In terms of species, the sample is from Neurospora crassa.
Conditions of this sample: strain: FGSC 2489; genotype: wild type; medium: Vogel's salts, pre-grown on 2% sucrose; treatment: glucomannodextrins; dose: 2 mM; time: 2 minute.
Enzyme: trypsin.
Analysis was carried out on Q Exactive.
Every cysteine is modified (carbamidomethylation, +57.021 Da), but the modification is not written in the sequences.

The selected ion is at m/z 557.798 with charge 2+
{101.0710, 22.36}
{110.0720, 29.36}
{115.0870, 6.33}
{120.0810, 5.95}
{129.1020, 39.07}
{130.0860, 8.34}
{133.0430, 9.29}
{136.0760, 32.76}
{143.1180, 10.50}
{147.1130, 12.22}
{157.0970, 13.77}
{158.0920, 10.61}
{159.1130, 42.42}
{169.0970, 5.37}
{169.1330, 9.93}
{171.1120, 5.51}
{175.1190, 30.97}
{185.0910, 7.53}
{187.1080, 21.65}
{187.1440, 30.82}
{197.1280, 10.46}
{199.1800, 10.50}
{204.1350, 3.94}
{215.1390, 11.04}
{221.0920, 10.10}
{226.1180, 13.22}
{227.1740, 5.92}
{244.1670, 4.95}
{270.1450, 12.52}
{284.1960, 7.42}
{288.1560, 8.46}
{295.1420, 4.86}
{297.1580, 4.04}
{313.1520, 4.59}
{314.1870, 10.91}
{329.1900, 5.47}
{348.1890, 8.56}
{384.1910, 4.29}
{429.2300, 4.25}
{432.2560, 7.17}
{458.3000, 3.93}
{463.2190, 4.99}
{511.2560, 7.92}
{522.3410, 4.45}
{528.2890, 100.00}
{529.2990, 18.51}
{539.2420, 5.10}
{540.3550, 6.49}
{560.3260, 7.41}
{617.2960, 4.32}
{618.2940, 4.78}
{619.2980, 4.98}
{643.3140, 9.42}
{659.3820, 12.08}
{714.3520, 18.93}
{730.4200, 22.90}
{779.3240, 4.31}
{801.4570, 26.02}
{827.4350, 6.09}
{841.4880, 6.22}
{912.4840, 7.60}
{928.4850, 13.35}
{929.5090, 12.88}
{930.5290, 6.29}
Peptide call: SVTLADPQQR
Probability correct: 0.99
Modified residues: none
Cleavages seen: 6 of 9
Source protein: UPF0135 protein (NCU06108, Q7S5H9)
Precursor neutral mass: 1113.581 Da
Interpreted peaks: 528.2890: y4 | 159.1130: a2 | 175.1190: y1 | 101.0710: immonium Q | 187.1080: b2 | 714.3520: y6 | 928.4850: y8 | 270.1450: b3-H2O | 158.0920: y1-NH3 | 643.3140: y5 | 288.1560: b3 | 827.4350: y7 | 169.0970: b2-H2O